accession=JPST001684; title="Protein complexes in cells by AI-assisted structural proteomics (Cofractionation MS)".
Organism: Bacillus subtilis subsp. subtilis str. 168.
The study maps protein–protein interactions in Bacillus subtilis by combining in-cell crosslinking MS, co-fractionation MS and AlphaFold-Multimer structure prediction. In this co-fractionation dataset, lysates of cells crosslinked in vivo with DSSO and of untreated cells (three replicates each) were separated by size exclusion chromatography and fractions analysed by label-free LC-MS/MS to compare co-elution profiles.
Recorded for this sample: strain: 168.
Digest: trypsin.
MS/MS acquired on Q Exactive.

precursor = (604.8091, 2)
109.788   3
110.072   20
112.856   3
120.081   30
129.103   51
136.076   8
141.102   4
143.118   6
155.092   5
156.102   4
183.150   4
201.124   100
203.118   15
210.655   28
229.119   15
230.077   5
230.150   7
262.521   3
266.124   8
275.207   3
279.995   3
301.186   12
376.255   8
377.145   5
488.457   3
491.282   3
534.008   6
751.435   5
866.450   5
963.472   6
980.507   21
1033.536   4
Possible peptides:
* DINDFLDTKK, near certain, 99%
Elemental formula: C53H85N13O19 | Theoretical neutral mass: 1207.6085 Da | Explained intensity: 64% | Backbone bonds with an ion: 5 of 9 | Observed mass: 1207.604 Da | Order not shown by the fragments: D1-I2, N3-D4, F5-L6
Assignments: imm F = 120.081, y1-H2O = 129.103, a2 = 201.124, b2 = 229.119, int(ND) = 230.077, int(TK) = 230.150, y2 = 275.207, y3 = 376.255, int(NDF) = 377.145, y4 = 491.282, y6 = 751.435, y8-NH3 = 963.472, y8 = 980.507